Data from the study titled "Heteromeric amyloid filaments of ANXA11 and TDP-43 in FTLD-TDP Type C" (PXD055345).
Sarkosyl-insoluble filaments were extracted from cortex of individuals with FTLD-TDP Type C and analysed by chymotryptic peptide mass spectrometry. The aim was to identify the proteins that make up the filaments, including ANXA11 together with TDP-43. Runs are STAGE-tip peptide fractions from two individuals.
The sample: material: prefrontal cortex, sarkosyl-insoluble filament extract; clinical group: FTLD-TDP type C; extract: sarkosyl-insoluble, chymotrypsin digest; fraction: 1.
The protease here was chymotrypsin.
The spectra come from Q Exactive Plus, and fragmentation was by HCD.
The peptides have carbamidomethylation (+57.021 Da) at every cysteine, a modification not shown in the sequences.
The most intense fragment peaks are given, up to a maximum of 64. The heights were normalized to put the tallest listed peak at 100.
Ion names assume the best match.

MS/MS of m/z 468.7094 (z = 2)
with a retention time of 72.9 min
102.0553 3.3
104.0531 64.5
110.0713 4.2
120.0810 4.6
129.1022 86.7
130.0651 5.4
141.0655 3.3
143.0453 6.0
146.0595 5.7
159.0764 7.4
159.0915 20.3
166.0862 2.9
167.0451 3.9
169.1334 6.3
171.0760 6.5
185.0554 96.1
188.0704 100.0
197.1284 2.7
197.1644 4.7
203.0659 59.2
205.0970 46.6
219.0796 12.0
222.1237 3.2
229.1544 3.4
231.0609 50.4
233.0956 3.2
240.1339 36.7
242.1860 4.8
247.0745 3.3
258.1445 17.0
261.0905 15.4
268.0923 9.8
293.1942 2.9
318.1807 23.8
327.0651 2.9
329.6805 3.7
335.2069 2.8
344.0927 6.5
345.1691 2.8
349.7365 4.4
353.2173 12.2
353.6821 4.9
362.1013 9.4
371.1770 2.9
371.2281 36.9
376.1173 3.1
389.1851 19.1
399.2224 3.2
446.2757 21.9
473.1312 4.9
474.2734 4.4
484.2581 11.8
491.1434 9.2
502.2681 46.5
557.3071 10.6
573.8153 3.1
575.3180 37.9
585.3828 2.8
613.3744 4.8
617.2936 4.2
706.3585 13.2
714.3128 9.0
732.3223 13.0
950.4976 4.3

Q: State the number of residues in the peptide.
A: It has 7 residues.

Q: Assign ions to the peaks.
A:
| m/z | ion |
|---|---|
| 104.0531 | imm(M) |
| 203.0659 | a2 |
| 231.0609 | b2 |
| 205.0970 | y1 |
| 502.2681 | int MEKI |
| 575.3180 | y4 |
| 371.2281 | int EKI |
| 318.1807 | y2 |
| 446.2757 | y3 |
| 159.0915 | imm(W) |
| 389.1851 | int MEK |
| 706.3585 | y5 |
| 732.3223 | b6 |
| 353.2173 | int EKI-H2O |
| 557.3071 | y4-H2O |
| 362.1013 | b3 |
| 491.1434 | b4 |
| 714.3128 | b6-H2O |
| 344.0927 | b3-H2O |
| 473.1312 | b4-H2O |
| 353.6821 | y5++ |
| 102.0553 | imm(E) |
| 376.1173 | int DME |
| 371.1770 | int MEK-H2O |
| 345.1691 | y5-NH3++ |

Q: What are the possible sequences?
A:
- DDMEKIW, 98%

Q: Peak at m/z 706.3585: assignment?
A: mz=706.3585; ion=y5; description=the last 5 residues (MEKIW), charge 1+

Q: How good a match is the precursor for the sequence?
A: The computed m/z is 468.7102; the error is therefore -1.7 ppm.

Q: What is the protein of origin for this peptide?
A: Actin, cytoplasmic 2 (ACTG1, P63261), residues 80 to 86 (shared; other genes: 12).